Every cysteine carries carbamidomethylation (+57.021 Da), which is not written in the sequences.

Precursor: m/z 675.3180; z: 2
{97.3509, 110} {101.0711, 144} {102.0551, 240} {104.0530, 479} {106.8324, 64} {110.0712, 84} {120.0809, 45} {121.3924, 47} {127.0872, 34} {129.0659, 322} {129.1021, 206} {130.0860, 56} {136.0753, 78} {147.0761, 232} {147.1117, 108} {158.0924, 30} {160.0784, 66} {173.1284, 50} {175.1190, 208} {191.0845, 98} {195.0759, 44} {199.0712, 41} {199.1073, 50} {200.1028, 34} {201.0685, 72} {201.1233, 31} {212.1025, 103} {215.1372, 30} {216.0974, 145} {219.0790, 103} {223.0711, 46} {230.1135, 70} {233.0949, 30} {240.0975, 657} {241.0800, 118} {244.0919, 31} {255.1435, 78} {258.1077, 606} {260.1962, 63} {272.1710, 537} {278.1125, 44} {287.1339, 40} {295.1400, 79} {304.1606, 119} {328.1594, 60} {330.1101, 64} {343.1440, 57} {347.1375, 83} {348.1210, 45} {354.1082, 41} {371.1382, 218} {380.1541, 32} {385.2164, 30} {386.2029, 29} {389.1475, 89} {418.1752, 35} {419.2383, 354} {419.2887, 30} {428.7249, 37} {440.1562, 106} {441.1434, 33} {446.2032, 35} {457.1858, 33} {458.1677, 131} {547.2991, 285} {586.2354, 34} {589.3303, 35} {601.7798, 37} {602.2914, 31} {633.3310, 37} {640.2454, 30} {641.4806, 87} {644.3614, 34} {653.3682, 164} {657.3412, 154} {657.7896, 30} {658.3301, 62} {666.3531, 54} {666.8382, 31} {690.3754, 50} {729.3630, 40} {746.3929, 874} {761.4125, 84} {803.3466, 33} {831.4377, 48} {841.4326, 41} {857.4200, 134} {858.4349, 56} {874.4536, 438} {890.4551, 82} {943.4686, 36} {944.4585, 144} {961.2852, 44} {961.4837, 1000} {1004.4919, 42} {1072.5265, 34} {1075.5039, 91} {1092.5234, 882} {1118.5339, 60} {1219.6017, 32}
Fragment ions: 175.12 is y1 +R, 272.17 is y2 +P, 419.24 is y3 +F, 547.30 is y4 +Q, 746.39 is y6 +AQ, 874.45 is y7 +Q, 961.48 is y8 +S, 1092.52 is y9 +M, 258.11 is b2 +EQ, 389.15 is b3 +M, 158.09 is y1-NH3, 255.14 is y2-NH3, 658.33 is y5-NH3, 729.36 is y6-NH3, 857.42 is y7-NH3, 943.47 is y8-H2O, 944.46 is y8-NH3, 1075.50 is y9-NH3, 240.10 is b2-H2O, 241.08 is b2-NH3, 371.14 is b3-H2O, 458.17 is b4-H2O, 586.24 is b5-H2O, 102.06 is a1, 230.11 is a2, 191.08 is int. MS-CO, 200.10 is int. QA, 201.07 is int. MS-H2O, 216.10 is int. SQ, 219.08 is int. MS, 287.13 is int. SQA, 328.16 is int. QAQ, 347.14 is int. QMS, 418.18 is int. MSQA, 101.07 is Imm-Q, 104.05 is Imm-M, 120.08 is Imm-F
Assignment: EQMSQAQQFPR 99%
Molecular formula: C56H88N18O19S
Precursor error: +1.5 ppm
Share of listed intensity explained: 68%
Bonds covered: 8 of 10
Order not fixed by the main ion series: E1-Q2, A6-Q7

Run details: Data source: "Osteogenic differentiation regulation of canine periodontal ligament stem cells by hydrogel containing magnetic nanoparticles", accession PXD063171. Species: Canis lupus lupus. Recorded for this sample: material: periodontal ligament stem cells. enzyme=trypsin. Spectra were acquired on Q Exactive.